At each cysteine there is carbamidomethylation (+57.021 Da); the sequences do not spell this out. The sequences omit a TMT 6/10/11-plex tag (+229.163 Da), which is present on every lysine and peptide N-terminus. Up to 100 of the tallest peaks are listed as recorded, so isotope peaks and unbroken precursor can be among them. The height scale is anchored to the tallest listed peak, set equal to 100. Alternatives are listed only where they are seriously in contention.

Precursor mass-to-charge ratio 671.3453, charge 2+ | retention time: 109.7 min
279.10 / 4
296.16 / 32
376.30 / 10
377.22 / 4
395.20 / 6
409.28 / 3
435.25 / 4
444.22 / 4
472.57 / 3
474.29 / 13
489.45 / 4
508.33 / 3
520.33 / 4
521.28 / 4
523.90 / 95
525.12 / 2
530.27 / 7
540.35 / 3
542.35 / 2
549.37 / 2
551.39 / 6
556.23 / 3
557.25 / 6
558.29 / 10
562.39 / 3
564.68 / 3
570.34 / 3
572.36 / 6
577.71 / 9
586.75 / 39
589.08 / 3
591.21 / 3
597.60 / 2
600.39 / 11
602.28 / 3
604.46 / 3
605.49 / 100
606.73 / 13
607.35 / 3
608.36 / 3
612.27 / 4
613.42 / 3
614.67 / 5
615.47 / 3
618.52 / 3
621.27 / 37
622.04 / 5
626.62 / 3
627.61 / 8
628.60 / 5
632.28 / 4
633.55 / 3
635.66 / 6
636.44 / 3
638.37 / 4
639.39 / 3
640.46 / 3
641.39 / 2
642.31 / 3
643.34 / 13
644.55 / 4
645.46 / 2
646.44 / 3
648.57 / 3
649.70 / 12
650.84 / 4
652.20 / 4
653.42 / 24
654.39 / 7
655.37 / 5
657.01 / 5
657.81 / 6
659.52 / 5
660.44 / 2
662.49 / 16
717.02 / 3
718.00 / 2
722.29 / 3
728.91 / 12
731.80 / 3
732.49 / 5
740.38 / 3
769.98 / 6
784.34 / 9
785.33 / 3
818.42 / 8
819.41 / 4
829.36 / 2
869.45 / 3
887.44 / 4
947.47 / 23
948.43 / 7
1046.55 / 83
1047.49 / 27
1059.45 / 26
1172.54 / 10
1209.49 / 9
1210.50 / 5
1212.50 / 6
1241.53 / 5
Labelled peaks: 296.16 = y2 +YN; 395.20 = y3 +V; 558.29 = y4 +Y; 818.42 = y6 +PY; 621.27 = b3 +FFP; 784.34 = b4 +Y; 947.47 = b5 +Y; 1046.55 = b6 +V; 1209.49 = b7 +Y; 279.10 = y2-17; 662.49 = prec-18(2+); 785.33 = b4 M+1; 819.41 = y6 M+1; 1047.49 = b6 M+1; 1210.50 = b7 M+1
Likeliest peptide: FFPYYVYN - 99%
Modifications: only the fixed ones
Formula: C67[13C]4H89N10[15N]O15
Calculated mass: 1340.6644 Da
Precursor error: +8.7 ppm
Bond coverage: 6 of 7
Protein match: Proteasome subunit beta type-1 (PSMB1, P20618)
Location: 129-136
Measured neutral mass: 1340.676 Da
Order not shown by the fragments: F1-F2

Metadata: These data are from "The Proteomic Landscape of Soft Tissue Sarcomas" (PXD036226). The biological material was derived from Homo sapiens. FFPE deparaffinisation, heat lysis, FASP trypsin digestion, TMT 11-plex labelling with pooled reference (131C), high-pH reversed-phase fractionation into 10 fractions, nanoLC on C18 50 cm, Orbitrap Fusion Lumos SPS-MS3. Experimental condition: material: formalin-fixed paraffin-embedded tumour tissue; clinical group: soft tissue sarcoma; mixed: 10 sarcoma patient samples plus pooled reference; fraction: high-pH fraction 05. The protein sample was treated with trypsin for digestion. Acquisition details: instrument Orbitrap Fusion Lumos, fragmentation CID. Low-resolution MS/MS; allow 0.5 m/z on fragment masses.